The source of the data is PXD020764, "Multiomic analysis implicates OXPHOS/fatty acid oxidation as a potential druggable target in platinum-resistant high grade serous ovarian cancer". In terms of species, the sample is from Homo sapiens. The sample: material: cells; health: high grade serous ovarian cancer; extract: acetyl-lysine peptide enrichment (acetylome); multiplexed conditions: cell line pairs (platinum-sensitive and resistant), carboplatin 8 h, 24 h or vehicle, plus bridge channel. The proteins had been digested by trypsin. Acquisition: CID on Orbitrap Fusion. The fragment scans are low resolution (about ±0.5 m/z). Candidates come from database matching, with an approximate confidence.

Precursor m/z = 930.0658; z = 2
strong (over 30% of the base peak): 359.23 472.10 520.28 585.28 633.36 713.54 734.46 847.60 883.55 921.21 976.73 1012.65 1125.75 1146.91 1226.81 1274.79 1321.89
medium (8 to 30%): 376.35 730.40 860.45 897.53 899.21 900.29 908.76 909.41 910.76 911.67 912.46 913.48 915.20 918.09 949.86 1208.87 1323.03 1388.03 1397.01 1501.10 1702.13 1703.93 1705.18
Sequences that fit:
  [TMT6plex]-ELIQK[Acetyl]ELTIGSK[TMT6plex] (confidence 99%)
PTMs: a TMT 6/10/11-plex tag on the N-terminus, acetylation on K5 and a TMT 6/10/11-plex tag on K12
Elemental formula: C78[13C]8H149N17[15N]2O25
Calculated monoisotopic mass: 1858.1181 Da
Intensity explained: 75%
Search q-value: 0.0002
Residues whose order the peaks leave open: none
Annotated peaks:
376.35 → y1
520.28 → y3
633.36 → y4
734.46 → y5
847.60 → y6
976.73 → y7
1146.91 → y8
1274.79 → y9
1388.03 → y10
1501.10 → y11
359.23 → b1
472.10 → b2
585.28 → b3
713.54 → b4
883.55 → b5
1012.65 → b6
1125.75 → b7
1226.81 → b8
1397.01 → b10
1208.87 → b8-H2O
1321.89 → b9-H2O
921.21 → prec-H2O++
1323.03 → b9-H2O 13C